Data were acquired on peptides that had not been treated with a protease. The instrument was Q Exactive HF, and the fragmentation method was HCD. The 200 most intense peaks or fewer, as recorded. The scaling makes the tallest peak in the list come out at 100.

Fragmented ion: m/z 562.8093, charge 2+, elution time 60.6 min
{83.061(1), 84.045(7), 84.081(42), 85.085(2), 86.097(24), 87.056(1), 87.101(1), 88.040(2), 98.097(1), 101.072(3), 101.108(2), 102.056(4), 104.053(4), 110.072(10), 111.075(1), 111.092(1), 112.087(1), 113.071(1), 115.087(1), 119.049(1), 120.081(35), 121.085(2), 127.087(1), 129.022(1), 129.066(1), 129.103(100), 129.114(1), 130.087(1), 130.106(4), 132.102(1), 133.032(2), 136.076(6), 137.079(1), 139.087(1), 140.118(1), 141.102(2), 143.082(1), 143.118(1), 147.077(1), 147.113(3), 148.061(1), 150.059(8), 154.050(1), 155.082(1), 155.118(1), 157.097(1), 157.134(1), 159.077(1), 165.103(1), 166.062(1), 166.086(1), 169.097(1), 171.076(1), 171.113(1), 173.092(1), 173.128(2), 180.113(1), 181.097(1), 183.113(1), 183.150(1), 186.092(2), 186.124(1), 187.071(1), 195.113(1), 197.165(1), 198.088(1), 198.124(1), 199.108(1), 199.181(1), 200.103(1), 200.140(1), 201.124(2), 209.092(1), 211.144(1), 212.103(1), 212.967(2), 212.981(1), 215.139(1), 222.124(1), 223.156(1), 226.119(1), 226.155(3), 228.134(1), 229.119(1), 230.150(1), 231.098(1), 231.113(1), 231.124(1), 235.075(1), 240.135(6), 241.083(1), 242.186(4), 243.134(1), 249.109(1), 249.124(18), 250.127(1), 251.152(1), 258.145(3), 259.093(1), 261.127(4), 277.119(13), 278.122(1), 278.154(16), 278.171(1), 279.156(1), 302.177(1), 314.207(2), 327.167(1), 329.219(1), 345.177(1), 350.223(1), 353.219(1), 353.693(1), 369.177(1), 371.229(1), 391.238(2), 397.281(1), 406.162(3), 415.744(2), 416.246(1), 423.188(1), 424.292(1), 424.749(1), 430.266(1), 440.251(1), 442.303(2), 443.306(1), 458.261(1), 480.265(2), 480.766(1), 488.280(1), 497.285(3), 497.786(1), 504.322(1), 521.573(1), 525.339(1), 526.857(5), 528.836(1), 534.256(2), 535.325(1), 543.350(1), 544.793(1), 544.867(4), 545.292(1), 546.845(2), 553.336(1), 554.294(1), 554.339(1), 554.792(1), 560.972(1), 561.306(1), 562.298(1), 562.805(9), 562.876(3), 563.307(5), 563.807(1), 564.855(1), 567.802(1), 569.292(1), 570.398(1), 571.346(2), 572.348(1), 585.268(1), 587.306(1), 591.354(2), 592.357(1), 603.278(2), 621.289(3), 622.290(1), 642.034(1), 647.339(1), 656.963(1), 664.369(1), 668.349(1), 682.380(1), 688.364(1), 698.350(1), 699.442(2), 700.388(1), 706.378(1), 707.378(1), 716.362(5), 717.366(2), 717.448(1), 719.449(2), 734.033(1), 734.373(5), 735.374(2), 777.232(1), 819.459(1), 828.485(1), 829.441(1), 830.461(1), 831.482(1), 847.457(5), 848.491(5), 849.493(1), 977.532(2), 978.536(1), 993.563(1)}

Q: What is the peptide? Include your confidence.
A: {"FEEKSIIKM": "99%"}

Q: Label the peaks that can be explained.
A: y1 = 150.059; y2 = 278.154; y3 = 391.238; y4 = 504.322; y5 = 591.354; y6 = 719.449; y7 = 848.491; y7²⁺ = 424.749; y8 = 977.532; b2 = 277.119; b3 = 406.162; b4 = 534.256; b5 = 621.289; b6 = 734.373; b7 = 847.457; b8²⁺ = 488.280; y2-NH3 = 261.127; y7-H2O²⁺ = 415.744; y8-H2O²⁺ = 480.265; b5-H2O = 603.278; b6-H2O = 716.362; b7-H2O = 829.441; a2 = 249.124; a6 = 706.378; a7 = 819.459; prec-NH3²⁺ = 554.294; prec²⁺ = 562.805; internal SII = 314.207; internal EKS-H2O = 327.167; internal KSI = 329.219; internal EKS = 345.177; internal KSII = 442.303; internal EKSI = 458.261; imm(E-H2O) = 84.045; imm(K-NH3) = 84.081; imm(L/I) = 86.097; imm(K) = 101.108; imm(E) = 102.056; imm(M) = 104.053; imm(F) = 120.081; imm(K-NH3)+i = 85.085; imm(L/I)+i = 87.101; imm(F)+i = 121.085; a2+i = 250.127; b2+i = 278.122; y2+i = 279.156; y7-H2O²⁺+i = 416.246; internal KSII+i = 443.306; y8-H2O²⁺+i = 480.766; prec-NH3²⁺+i = 554.792; prec²⁺+i = 563.307; prec²⁺+2i = 563.807; y5+i = 592.357; b5+i = 622.290; a6+i = 707.378; b6-H2O+i = 717.366; b6+i = 735.374; y7+i = 849.493; y8+i = 978.536

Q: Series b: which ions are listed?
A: b2, b3, b4, b5, b6, b7 and b8.